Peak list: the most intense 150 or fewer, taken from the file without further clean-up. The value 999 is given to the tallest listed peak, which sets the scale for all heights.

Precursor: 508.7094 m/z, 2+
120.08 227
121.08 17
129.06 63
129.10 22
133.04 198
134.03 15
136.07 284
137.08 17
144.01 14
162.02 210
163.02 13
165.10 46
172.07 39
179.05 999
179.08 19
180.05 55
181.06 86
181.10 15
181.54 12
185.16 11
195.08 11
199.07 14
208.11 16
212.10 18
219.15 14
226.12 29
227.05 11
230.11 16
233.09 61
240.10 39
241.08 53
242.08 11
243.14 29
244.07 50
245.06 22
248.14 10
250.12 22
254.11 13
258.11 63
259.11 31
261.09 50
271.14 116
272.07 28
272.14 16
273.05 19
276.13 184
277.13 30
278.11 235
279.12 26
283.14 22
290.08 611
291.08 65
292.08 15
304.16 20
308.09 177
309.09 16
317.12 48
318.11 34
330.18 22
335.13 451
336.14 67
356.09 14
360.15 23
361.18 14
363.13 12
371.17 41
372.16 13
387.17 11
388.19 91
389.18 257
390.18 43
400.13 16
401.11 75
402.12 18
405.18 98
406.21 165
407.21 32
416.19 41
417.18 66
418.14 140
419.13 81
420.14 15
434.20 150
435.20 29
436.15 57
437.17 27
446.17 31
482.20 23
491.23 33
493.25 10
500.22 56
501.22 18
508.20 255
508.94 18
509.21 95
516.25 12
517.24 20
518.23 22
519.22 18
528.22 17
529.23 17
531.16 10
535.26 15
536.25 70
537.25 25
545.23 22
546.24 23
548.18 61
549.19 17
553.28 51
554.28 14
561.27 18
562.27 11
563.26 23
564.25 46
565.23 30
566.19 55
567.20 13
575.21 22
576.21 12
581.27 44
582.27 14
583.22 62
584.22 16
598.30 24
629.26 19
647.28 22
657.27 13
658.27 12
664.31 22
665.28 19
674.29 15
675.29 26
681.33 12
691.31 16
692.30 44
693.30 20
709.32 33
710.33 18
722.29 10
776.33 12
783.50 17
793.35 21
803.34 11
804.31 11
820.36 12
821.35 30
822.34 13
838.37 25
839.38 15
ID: YNGVFQEC(cam) (98%)
Monoisotopic mass: 1015.4069 Da
Precursor error: -2.6 ppm
Cleavages seen: 6 of 7
Protein's organism: Bos taurus
Order not fixed by the main ion series: Y1-N2
What each peak is:
120.08	immonium F
121.08	immonium F isotope
133.04	immonium C(cam)
136.07	immonium Y
137.08	immonium Y isotope
172.07	internal-NG
179.05	y1
180.05	y1 isotope
230.11	internal-QE-CO
240.10	internal-QE-H2O
248.14	internal-FQ-CO
250.12	a2
258.11	internal-QE
261.09	b2-NH3
271.14	internal-NGV
272.14	internal-NGV isotope
276.13	internal-FQ
277.13	internal-FQ isotope
278.11	b2
279.12	b2 isotope
290.08	y2-H2O
291.08	y2-H2O isotope
292.08	y2-H2O 2nd isotope
304.16	internal-GVF
308.09	y2
309.09	y2 isotope
317.12	b3-H2O
318.11	b3-NH3
335.13	b3
336.14	b3 isotope
387.17	internal-FQE-H2O
405.18	internal-FQE
406.21	a4
407.21	a4 isotope
416.19	b4-H2O
417.18	b4-NH3
418.14	y3-H2O
434.20	b4
435.20	b4 isotope
436.15	y3
553.28	a5
554.28	a5 isotope
563.26	b5-H2O
564.25	b5-NH3
566.19	y4-NH3
567.20	y4-NH3 isotope
581.27	b5
582.27	b5 isotope
583.22	y4
584.22	y4 isotope
681.33	a6
691.31	b6-H2O
692.30	b6-NH3
693.30	b6-NH3 isotope
709.32	b6
710.33	b6 isotope
722.29	y6-NH3
820.36	b7-H2O
821.35	b7-NH3
838.37	b7
839.38	b7 isotope

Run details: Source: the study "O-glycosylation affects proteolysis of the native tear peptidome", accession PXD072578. Taxonomy: Homo sapiens. Endogenous (native) tear fluid peptides were profiled to characterise circulating O-glycopeptides and how O-glycan proximity affects proteolytic cleavage. Tear fluid from two individual donors and one pooled sample was analysed label-free without enzymatic digestion. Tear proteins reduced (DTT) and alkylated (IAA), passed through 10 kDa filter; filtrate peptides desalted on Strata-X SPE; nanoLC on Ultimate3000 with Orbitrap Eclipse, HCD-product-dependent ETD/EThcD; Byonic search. The sample: material: tear fluid; extract: endogenous peptides (10 kDa filtrate). Prep note: protease digestion skipped. Setup: Orbitrap Eclipse, HCD.